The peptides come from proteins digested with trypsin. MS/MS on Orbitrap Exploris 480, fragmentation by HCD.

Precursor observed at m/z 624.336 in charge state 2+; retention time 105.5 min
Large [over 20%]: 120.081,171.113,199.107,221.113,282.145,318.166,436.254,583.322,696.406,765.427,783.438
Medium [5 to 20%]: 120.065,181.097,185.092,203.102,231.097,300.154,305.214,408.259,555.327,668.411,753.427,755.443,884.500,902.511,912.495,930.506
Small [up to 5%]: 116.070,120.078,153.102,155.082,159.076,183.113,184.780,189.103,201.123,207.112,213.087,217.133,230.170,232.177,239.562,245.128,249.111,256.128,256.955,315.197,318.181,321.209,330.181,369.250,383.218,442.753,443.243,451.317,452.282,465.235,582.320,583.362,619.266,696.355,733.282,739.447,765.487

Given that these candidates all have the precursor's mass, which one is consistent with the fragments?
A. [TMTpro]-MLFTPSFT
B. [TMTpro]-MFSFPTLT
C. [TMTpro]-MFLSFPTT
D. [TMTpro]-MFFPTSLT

The answer is C, [TMTpro]-MFLSFPTT. Matching the b and y ions to the spectrum gives 3 for A, 3 for B, 9 for C and 3 for D.

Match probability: 0.99
Ion assignments:
120.065  y1
120.081  F immonium
171.113  internal PT-CO
181.097  internal PT-H2O
183.113  internal LS-H2O
199.107  internal PT
201.123  internal LS
203.102  y2-H2O
217.133  internal FP-CO
221.113  y2
245.128  internal FP
300.154  y3-H2O
305.214  intact tag
318.166  y3
408.259  a1
436.254  b1
465.235  y4
555.327  a2
583.322  b2
668.411  a3
696.406  b3
755.443  a4
765.427  b4-H2O
783.438  b4
902.511  a5
912.495  b5-H2O
930.506  b5